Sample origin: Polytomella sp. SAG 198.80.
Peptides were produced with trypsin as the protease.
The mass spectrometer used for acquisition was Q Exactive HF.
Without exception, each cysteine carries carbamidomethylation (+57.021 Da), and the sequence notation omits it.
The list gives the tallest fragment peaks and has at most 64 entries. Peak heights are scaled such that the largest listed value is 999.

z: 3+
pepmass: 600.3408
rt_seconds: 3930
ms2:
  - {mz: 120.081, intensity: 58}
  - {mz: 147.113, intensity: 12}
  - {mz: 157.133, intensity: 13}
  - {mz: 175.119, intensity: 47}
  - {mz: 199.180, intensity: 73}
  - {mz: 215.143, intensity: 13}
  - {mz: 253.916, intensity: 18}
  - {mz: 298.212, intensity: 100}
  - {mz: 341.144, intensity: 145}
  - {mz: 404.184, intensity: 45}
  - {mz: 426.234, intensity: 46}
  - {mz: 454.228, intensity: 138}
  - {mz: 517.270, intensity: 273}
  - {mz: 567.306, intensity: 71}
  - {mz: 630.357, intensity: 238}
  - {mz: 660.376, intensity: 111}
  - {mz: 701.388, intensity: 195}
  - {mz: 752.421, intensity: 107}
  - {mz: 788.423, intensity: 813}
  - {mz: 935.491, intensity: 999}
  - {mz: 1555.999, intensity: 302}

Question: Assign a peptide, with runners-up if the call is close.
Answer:
* IIALPENIFSALLNDR - firm, 99%

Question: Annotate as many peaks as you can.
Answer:
imm(F) 120.08
y1 175.12
a2 199.18
b3 298.21
PEN internal 341.14
y3 404.18
LPEN internal 454.23
y4 517.27
y5 630.36
y6 701.39
y7 788.42
y8 935.49

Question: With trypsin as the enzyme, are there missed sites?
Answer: Zero missed sites.

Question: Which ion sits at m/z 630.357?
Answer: The signal at m/z 630.357 is annotated y5: the last 5 residues (LLNDR), charge 1+.

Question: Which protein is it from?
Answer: W2 domain-containing protein (PPAR00522_LOCUS14831, A0A7S0V4U6, Polytomella parva), residues 197 to 212 (shared; other genes: 1).